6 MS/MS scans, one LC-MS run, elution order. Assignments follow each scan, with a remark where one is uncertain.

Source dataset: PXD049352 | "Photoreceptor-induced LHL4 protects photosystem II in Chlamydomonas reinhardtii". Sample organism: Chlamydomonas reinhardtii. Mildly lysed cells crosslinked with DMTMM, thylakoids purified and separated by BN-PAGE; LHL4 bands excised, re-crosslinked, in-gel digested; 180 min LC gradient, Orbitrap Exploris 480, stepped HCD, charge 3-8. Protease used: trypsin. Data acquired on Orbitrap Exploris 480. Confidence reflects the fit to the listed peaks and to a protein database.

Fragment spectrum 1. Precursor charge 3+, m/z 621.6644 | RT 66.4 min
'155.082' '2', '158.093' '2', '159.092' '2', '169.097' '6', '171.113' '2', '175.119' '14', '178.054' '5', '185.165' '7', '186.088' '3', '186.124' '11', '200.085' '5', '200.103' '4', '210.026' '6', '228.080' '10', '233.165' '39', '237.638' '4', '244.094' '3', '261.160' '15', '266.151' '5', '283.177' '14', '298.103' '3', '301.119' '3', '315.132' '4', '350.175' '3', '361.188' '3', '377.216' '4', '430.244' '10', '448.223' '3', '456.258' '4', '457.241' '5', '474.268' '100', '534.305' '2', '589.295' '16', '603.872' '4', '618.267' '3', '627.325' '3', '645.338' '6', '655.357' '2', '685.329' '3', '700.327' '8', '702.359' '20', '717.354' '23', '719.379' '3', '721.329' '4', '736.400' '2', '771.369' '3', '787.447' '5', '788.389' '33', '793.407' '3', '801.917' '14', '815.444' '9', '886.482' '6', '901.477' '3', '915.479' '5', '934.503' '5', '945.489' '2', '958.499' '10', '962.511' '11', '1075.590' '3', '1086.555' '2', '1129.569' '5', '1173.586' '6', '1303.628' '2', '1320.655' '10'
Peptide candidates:
* LFPK[+57.0215]FSQGLAQDPTTR 0.75
* none of these 0.25
Marked peaks:
'155.082' '2' (unassigned), '158.093' '2' (y(1)-NH3+), '159.092' '2' (unassigned), '169.097' '6' (unassigned), '171.113' '2' (int. GL), '175.119' '14' (y(1)+), '178.054' '5' (unassigned), '185.165' '7' (unassigned), '186.088' '3' (int. QG), '186.124' '11' (unassigned), '200.085' '5' (unassigned), '200.103' '4' (int. AQ), '210.026' '6' (unassigned), '228.080' '10' (unassigned), '233.165' '39' (a(2)+), '237.638' '4' (y(4)++), '244.094' '3' (int. QD), '261.160' '15' (b(2)+), '266.151' '5' (unassigned), '283.177' '14' (int. PK[+57.0215]), '298.103' '3' (unassigned), '301.119' '3' (unassigned), '315.132' '4' (int. AQD), '350.175' '3' (y(6)-H2O++), '361.188' '3' (unassigned), '377.216' '4' (y(3)+), '430.244' '10' (int. FPK[+57.0215]), '448.223' '3' (unassigned), '456.258' '4' (y(4)-H2O+), '457.241' '5' (y(4)-NH3+), '474.268' '100' (y(4)+), '534.305' '2' (unassigned), '589.295' '16' (y(5)+), '603.872' '4' (unassigned), '618.267' '3' (unassigned), '627.325' '3' (unassigned), '645.338' '6' (int. PK[+57.0215]FSQ), '655.357' '2' (unassigned), '685.329' '3' (unassigned), '700.327' '8' (y(6)-NH3+), '702.359' '20' (int. PK[+57.0215]FSQG), '717.354' '23' (y(6)+), '719.379' '3' (unassigned), '721.329' '4' (unassigned), '736.400' '2' (unassigned), '771.369' '3' (y(7)-NH3+), '787.447' '5' (unassigned), '788.389' '33' (y(7)+), '793.407' '3' (y(14)-NH3++), '801.917' '14' (y(14)++), '815.444' '9' (unassigned), '886.482' '6' (unassigned), '901.477' '3' (y(8)+), '915.479' '5' (unassigned), '934.503' '5' (unassigned), '945.489' '2' (b(8)-NH3+), '958.499' '10' (y(9)+), '962.511' '11' (b(8)+), '1075.590' '3' (b(9)+), '1086.555' '2' (y(10)+), '1129.569' '5' (unassigned), '1173.586' '6' (y(11)+), '1303.628' '2' (y(12)-NH3+), '1320.655' '10' (y(12)+)

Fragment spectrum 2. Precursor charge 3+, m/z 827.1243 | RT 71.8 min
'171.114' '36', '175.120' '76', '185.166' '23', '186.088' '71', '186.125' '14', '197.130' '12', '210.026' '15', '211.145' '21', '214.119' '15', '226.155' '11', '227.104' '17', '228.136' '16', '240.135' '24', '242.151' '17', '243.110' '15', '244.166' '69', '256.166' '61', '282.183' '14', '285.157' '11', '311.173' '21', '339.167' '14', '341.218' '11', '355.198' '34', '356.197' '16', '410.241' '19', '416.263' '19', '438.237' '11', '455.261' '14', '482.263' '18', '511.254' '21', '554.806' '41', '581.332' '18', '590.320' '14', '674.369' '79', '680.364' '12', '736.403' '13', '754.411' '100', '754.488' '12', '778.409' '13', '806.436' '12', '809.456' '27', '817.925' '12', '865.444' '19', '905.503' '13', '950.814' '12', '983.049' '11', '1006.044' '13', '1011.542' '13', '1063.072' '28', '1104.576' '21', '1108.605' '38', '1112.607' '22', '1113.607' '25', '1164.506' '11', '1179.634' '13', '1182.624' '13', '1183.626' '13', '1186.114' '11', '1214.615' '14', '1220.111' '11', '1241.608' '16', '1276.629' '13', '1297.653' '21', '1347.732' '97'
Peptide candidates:
* AAIVDE[-18.0106]VLNPKPAAPEKPAAAAEPK 0.25
* AAIVD[-18.0106]EVLNPKPAAPEKPAAAAEPK 0.15
* none of these 0.60
These differ only in where the modification sits.
Marked peaks (first sequence):
'171.114' '36' (unassigned), '175.120' '76' (unassigned), '185.166' '23' (unassigned), '186.088' '71' (unassigned), '186.125' '14' (unassigned), '197.130' '12' (unassigned), '210.026' '15' (unassigned), '211.145' '21' (unassigned), '214.119' '15' (int. AAA), '226.155' '11' (y(2)-H2O+), '227.104' '17' (int. PE), '228.136' '16' (int. LN), '240.135' '24' (int. PAA), '242.151' '17' (unassigned), '243.110' '15' (unassigned), '244.166' '69' (y(2)+), '256.166' '61' (b(3)+), '282.183' '14' (unassigned), '285.157' '11' (int. AAAA), '311.173' '21' (int. PAAA), '339.167' '14' (unassigned), '341.218' '11' (unassigned), '355.198' '34' (y(3)-H2O+), '356.197' '16' (unassigned), '410.241' '19' (unassigned), '416.263' '19' (unassigned), '438.237' '11' (int. E[-18.0106]VLN), '455.261' '14' (unassigned), '482.263' '18' (unassigned), '511.254' '21' (int. PAAAAE), '554.806' '41' (y(11)++), '581.332' '18' (unassigned), '590.320' '14' (y(12)++), '674.369' '79' (y(14)++), '680.364' '12' (b(7)+), '736.403' '13' (y(8)-H2O+), '754.411' '100' (y(8)+), '754.488' '12' (unassigned), '778.409' '13' (unassigned), '806.436' '12' (unassigned), '809.456' '27' (unassigned), '817.925' '12' (unassigned), '865.444' '19' (unassigned), '905.503' '13' (unassigned), '950.814' '12' (unassigned), '983.049' '11' (b(20)++), '1006.044' '13' (unassigned), '1011.542' '13' (y(10)+), '1063.072' '28' (y(21)++), '1104.576' '21' (unassigned), '1108.605' '38' (y(11)+), '1112.607' '22' (y(22)++), '1113.607' '25' (unassigned), '1164.506' '11' (unassigned), '1179.634' '13' (y(12)+), '1182.624' '13' (unassigned), '1183.626' '13' (unassigned), '1186.114' '11' (unassigned), '1214.615' '14' (unassigned), '1220.111' '11' (unassigned), '1241.608' '16' (unassigned), '1276.629' '13' (unassigned), '1297.653' '21' (unassigned), '1347.732' '97' (y(14)+)

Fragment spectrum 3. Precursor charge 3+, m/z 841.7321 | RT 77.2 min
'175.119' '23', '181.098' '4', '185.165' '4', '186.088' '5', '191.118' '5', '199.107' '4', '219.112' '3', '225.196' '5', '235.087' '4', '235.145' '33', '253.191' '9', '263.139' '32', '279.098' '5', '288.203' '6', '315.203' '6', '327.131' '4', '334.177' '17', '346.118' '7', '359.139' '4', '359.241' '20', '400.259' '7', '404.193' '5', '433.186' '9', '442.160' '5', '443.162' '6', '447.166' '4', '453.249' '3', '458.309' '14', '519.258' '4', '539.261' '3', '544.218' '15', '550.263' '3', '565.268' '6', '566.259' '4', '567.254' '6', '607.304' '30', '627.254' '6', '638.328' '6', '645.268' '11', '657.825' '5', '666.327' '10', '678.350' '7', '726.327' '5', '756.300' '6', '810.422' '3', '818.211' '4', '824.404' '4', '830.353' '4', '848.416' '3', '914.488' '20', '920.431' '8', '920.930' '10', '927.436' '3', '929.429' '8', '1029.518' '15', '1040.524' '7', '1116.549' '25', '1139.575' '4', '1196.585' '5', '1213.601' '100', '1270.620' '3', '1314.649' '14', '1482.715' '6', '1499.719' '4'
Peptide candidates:
* VYAFGGAPTC[+57.0215]GQTPSDD[-18.0106]C[+57.0215]AKVALR 0.70
* none of these 0.30
Marked peaks:
'175.119' '23' (y(1)+), '181.098' '4' (int. PT-H2O), '185.165' '4' (unassigned), '186.088' '5' (int. GQ), '191.118' '5' (int. AF-CO), '199.107' '4' (int. PT), '219.112' '3' (int. AF), '225.196' '5' (unassigned), '235.087' '4' (unassigned), '235.145' '33' (a(2)+), '253.191' '9' (unassigned), '263.139' '32' (b(2)+), '279.098' '5' (unassigned), '288.203' '6' (y(2)+), '315.203' '6' (unassigned), '327.131' '4' (unassigned), '334.177' '17' (b(3)+), '346.118' '7' (int. C[+57.0215]GQ), '359.139' '4' (int. PTC[+57.0215]), '359.241' '20' (y(3)+), '400.259' '7' (unassigned), '404.193' '5' (unassigned), '433.186' '9' (unassigned), '442.160' '5' (unassigned), '443.162' '6' (unassigned), '447.166' '4' (int. TC[+57.0215]GQ), '453.249' '3' (unassigned), '458.309' '14' (y(4)+), '519.258' '4' (unassigned), '539.261' '3' (unassigned), '544.218' '15' (int. PTC[+57.0215]GQ), '550.263' '3' (y(10)-NH3++), '565.268' '6' (unassigned), '566.259' '4' (unassigned), '567.254' '6' (unassigned), '607.304' '30' (y(11)++), '627.254' '6' (unassigned), '638.328' '6' (a(7)+), '645.268' '11' (int. PTC[+57.0215]GQT), '657.825' '5' (y(12)++), '666.327' '10' (b(7)+), '678.350' '7' (unassigned), '726.327' '5' (unassigned), '756.300' '6' (unassigned), '810.422' '3' (unassigned), '818.211' '4' (unassigned), '824.404' '4' (unassigned), '830.353' '4' (unassigned), '848.416' '3' (unassigned), '914.488' '20' (y(8)+), '920.431' '8' (y(17)-H2O++), '920.930' '10' (y(17)-H2O++ iso1), '927.436' '3' (unassigned), '929.429' '8' (y(17)++), '1029.518' '15' (y(9)+), '1040.524' '7' (unassigned), '1116.549' '25' (y(10)+), '1139.575' '4' (unassigned), '1196.585' '5' (y(11)-NH3+), '1213.601' '100' (y(11)+), '1270.620' '3' (unassigned), '1314.649' '14' (y(12)+), '1482.715' '6' (y(14)-NH3+), '1499.719' '4' (y(14)+)

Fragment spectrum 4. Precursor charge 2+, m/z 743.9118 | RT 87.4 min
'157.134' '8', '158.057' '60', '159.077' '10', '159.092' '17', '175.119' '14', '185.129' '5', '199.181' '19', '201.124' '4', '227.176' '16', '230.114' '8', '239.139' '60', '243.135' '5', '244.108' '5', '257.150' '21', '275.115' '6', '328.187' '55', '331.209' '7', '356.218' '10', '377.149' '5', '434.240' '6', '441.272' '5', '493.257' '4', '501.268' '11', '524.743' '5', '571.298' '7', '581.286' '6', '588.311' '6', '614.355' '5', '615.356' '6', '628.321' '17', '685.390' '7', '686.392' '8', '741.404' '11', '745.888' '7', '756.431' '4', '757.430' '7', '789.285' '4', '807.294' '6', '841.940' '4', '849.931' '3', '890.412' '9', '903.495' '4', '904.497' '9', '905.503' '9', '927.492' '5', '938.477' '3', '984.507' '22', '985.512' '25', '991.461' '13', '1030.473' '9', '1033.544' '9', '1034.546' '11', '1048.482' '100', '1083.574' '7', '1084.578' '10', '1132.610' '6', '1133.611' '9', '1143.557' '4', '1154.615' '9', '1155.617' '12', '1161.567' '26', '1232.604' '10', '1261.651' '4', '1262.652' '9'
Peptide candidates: no peptide assigned

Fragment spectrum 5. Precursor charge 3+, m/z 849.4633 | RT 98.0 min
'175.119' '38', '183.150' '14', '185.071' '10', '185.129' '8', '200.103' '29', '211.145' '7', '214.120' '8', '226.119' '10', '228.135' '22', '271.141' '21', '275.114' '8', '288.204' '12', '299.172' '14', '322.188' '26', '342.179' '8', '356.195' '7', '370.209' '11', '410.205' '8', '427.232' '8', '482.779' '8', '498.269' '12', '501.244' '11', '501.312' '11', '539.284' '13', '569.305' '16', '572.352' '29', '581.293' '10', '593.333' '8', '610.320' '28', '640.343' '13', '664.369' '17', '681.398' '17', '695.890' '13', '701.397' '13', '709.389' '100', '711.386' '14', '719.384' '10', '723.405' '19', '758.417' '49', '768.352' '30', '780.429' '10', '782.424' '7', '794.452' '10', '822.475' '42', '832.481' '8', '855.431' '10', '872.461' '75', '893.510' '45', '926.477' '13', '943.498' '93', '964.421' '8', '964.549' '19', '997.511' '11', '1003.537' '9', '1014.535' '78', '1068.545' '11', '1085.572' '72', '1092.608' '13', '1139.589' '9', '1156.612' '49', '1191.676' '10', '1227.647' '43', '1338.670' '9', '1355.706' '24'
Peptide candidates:
* VAE[-18.0106]LDAKLAAQVQAAAAANGEANVLR 0.40
* VAELD[-18.0106]AKLAAQVQAAAAANGEANVLR 0.25
* none of these 0.35
These differ only in where the modification sits.
Marked peaks (first sequence):
'175.119' '38' (y(1)+), '183.150' '14' (unassigned), '185.071' '10' (unassigned), '185.129' '8' (int. LA), '200.103' '29' (int. AQ), '211.145' '7' (unassigned), '214.120' '8' (int. NV), '226.119' '10' (unassigned), '228.135' '22' (int. QV), '271.141' '21' (int. AAQ), '275.114' '8' (unassigned), '288.204' '12' (y(2)+), '299.172' '14' (int. AQV), '322.188' '26' (unassigned), '342.179' '8' (int. QAAA), '356.195' '7' (int. QVQ), '370.209' '11' (int. AAQV), '410.205' '8' (unassigned), '427.232' '8' (int. AQVQ), '482.779' '8' (b(10)++), '498.269' '12' (unassigned), '501.244' '11' (unassigned), '501.312' '11' (y(4)+), '539.284' '13' (unassigned), '569.305' '16' (unassigned), '572.352' '29' (y(5)+), '581.293' '10' (b(6)+), '593.333' '8' (unassigned), '610.320' '28' (unassigned), '640.343' '13' (unassigned), '664.369' '17' (unassigned), '681.398' '17' (a(7)+), '695.890' '13' (b(14)++), '701.397' '13' (y(6)+), '709.389' '100' (b(7)+), '711.386' '14' (unassigned), '719.384' '10' (y(15)-NH3++), '723.405' '19' (unassigned), '758.417' '49' (y(7)+), '768.352' '30' (unassigned), '780.429' '10' (unassigned), '782.424' '7' (unassigned), '794.452' '10' (unassigned), '822.475' '42' (b(8)+), '832.481' '8' (unassigned), '855.431' '10' (y(8)-NH3+), '872.461' '75' (y(8)+), '893.510' '45' (b(9)+), '926.477' '13' (y(9)-NH3+), '943.498' '93' (y(9)+), '964.421' '8' (unassigned), '964.549' '19' (b(10)+), '997.511' '11' (y(10)-NH3+), '1003.537' '9' (unassigned), '1014.535' '78' (y(10)+), '1068.545' '11' (y(11)-NH3+), '1085.572' '72' (y(11)+), '1092.608' '13' (b(11)+), '1139.589' '9' (y(12)-NH3+), '1156.612' '49' (y(12)+), '1191.676' '10' (b(12)+), '1227.647' '43' (y(13)+), '1338.670' '9' (y(14)-NH3+), '1355.706' '24' (y(14)+)

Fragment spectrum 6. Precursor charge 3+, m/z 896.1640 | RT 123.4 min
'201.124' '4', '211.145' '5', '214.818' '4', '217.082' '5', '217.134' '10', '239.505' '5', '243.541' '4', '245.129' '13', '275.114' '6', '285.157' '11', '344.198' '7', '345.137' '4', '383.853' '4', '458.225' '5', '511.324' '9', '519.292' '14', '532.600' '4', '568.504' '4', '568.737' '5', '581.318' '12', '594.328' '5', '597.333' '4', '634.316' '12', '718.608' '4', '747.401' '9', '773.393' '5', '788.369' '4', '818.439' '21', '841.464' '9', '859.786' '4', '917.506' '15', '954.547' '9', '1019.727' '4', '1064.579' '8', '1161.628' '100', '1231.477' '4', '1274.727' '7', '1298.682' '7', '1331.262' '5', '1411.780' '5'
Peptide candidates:
* VGQIIAQMLSEQLIPFVALDVSSAR at M+1 0.99
Mods: none; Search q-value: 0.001; Residues whose order the peaks leave open: V1-Q3, A6-M8, S10-Q12, V21-R25
Marked peaks:
'201.124' '4' (int. LS), '211.145' '5' (int. IP), '214.818' '4' (unassigned), '217.082' '5' (int. SE), '217.134' '10' (int. PF-CO), '239.505' '5' (unassigned), '243.541' '4' (unassigned), '245.129' '13' (int. PF), '275.114' '6' (unassigned), '285.157' '11' (b(3)+), '344.198' '7' (int. PFV), '345.137' '4' (unassigned), '383.853' '4' (unassigned), '458.225' '5' (int. LSEQ), '511.324' '9' (b(5)+), '519.292' '14' (y(5)+), '532.600' '4' (unassigned), '568.504' '4' (unassigned), '568.737' '5' (unassigned), '581.318' '12' (y(11)++), '594.328' '5' (unassigned), '597.333' '4' (unassigned), '634.316' '12' (y(6)+), '718.608' '4' (unassigned), '747.401' '9' (y(7)+), '773.393' '5' (unassigned), '788.369' '4' (unassigned), '818.439' '21' (y(8)+), '841.464' '9' (b(8)+), '859.786' '4' (unassigned), '917.506' '15' (y(9)+), '954.547' '9' (b(9)+), '1019.727' '4' (unassigned), '1064.579' '8' (y(10)+), '1161.628' '100' (y(11)+), '1231.477' '4' (unassigned), '1274.727' '7' (y(12)+), '1298.682' '7' (b(12)+), '1331.262' '5' (unassigned), '1411.780' '5' (b(13)+)